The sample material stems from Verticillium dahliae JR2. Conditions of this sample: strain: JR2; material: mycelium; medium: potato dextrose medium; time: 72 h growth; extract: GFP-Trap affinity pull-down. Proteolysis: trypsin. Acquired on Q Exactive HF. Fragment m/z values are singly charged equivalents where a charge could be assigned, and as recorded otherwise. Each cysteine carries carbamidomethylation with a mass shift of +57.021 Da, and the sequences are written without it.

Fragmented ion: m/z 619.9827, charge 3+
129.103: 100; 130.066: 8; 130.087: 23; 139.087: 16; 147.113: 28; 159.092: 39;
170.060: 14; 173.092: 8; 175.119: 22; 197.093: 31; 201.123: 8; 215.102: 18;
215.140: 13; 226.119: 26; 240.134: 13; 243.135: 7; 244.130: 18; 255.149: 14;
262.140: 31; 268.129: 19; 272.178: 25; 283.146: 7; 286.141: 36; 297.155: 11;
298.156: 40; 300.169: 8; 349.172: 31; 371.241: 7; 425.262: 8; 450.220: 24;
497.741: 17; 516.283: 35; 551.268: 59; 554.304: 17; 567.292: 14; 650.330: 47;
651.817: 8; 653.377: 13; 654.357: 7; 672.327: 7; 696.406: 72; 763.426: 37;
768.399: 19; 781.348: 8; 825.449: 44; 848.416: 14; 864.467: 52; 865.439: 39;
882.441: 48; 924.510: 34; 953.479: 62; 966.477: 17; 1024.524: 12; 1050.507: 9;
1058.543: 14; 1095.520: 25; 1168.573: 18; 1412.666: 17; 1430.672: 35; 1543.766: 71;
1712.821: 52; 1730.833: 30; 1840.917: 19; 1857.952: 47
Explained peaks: {"y1 +K": 147.113, "y2 +D": 262.140, "y3 +S": 349.172, "y4 +T": 450.220, "y5 +T": 551.268, "y6 +V": 650.330, "y7 +L": 763.426, "y8 +T": 864.467, "y10 +GH": 1058.543, "y13 +EDQ": 1430.672, "y14 +L": 1543.766, "b5": 672.327, "b8²⁺ +QGH": 497.741, "b9 +T": 1095.520, "y1-H2O": 129.103, "y1-NH3": 130.087, "y2-H2O": 244.130, "y13-H2O": 1412.666, "y15-NH3": 1712.821, "b2-NH3": 298.156, "internal VT": 201.123, "internal TL": 215.140, "internal LE": 243.135, "internal WL-CO": 272.178, "internal WL": 300.169, "Imm-W": 159.092}
Peptide call: KWLEDQGHTLVTTSDK - confident, 99%
Modifications: none | Calculated mass: 1856.9268 Da | Cleavages seen: 12 of 15 | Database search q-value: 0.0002 | Precursor neutral mass: 1856.926 Da